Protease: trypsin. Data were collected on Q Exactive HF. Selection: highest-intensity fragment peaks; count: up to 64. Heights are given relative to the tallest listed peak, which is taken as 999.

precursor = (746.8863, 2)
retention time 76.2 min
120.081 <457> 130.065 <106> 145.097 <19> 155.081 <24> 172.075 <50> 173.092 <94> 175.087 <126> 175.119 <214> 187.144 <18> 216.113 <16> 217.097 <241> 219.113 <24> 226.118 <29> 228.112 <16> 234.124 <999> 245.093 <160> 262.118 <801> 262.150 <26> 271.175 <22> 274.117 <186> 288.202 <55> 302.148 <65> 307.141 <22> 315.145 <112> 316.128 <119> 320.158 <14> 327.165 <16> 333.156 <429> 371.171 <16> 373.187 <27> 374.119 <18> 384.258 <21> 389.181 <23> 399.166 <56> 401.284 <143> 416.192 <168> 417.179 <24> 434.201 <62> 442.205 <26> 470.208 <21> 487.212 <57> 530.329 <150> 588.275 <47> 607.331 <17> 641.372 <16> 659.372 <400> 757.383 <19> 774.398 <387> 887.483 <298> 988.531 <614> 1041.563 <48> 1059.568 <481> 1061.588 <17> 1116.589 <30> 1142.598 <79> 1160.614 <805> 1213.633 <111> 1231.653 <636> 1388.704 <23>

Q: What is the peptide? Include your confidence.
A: NFATATIDEELLR (almost certain, 99%)

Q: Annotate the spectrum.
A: [(175.119, "y1"), (288.202, "y2"), (401.284, "y3"), (530.329, "y4"), (659.372, "y5"), (774.398, "y6"), (887.483, "y7"), (988.531, "y8"), (1059.568, "y9"), (1160.614, "y10"), (1231.653, "y11"), (262.118, "b2"), (333.156, "b3"), (434.201, "b4"), (271.175, "y2-NH3"), (384.258, "y3-NH3"), (1041.563, "y9-H2O"), (1142.598, "y10-H2O"), (1213.633, "y11-H2O"), (245.093, "b2-NH3"), (315.145, "b3-H2O"), (316.128, "b3-NH3"), (416.192, "b4-H2O"), (417.179, "b4-NH3"), (588.275, "b6-H2O"), (234.124, "a2"), (145.097, "int(AT-CO)"), (155.081, "int(AT-H2O)"), (173.092, "int(AT)"), (219.113, "int(FA)"), (302.148, "int(FAT-H2O)"), (320.158, "int(FAT)"), (374.119, "int(DEE)"), (120.081, "imm(F)")]

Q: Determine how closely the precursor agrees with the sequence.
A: The calculated m/z comes out at 746.8857, for an error of +0.8 ppm.

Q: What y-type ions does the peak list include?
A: y1, y2, y3, y4, y5, y6, y7, y8, y9, y10 and y11.

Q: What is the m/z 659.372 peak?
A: At m/z 659.372: y5, corresponding to the last 5 residues (EELLR), charge 1+.